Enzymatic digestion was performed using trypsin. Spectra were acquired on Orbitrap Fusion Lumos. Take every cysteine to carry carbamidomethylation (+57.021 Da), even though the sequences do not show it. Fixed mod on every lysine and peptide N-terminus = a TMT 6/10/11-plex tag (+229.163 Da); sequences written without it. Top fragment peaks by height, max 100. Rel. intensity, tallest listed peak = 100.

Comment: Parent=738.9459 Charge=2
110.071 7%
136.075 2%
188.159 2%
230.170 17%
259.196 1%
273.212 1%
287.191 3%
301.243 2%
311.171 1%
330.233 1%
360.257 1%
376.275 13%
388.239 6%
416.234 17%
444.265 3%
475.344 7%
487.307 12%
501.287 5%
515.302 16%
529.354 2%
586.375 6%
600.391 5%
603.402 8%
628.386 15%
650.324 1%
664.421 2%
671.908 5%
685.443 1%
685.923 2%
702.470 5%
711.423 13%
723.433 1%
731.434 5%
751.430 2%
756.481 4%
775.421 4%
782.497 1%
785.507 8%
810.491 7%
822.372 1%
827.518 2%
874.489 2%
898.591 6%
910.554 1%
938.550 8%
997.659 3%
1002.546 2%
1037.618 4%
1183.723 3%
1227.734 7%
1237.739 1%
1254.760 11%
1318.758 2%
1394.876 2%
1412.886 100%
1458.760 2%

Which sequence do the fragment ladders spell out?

Precursor neutral mass is 1475.877 Da (m/z 738.9459, charge state 2+).

y ladder from the C-terminus, baseline water + proton = 19.018:
y1 376.275: +357.257 = K(+229.16)
y2 475.344: +99.069 = V
y3 603.402: +128.058 = Q
y4 702.470: +99.068 = V
MH+ - last y ion: 774.41 = unidentified residues

b ladder, read from the N-terminal end, beginning with a proton (1.007):
b1 287.191: +286.184 = G with the terminal +229.16
b2 416.234: +129.043 = E
b3 515.302: +99.068 = V
b4 628.386: +113.084 = L/I
b5 775.421: +147.035 = M(+15.99)
b6 874.489: +99.068 = V
b7 1002.546: +128.057 = Q
Step from the final b ion to the whole peptide (MH+ - H2O): 456.33 = a gap that fits K(+229.16) + V (order open)

For the matched peptide, GEVLM[+15.9949]VQVK, the calculated mass is 1475.879 Da. The masses do not tell L from I, so that choice is not read from the ladders.

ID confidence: high, 99%
Fragment ions: 230.170 = tag ion, 259.196 = a1, 287.191 = b1, 376.275 = y1, 388.239 = a2, 416.234 = b2, 475.344 = y2, 487.307 = a3, 515.302 = b3, 586.375 = y3-NH3, 600.391 = a4, 603.402 = y3, 628.386 = b4, 685.443 = y4-NH3, 702.470 = y4, 711.423 = b5-CH4SO, 775.421 = b5, 785.507 = y5-CH4SO, 810.491 = b6-CH4SO, 874.489 = b6, 898.591 = y6-CH4SO, 938.550 = b7-CH4SO, 997.659 = y7-CH4SO, 1002.546 = b7, 1037.618 = b8-CH4SO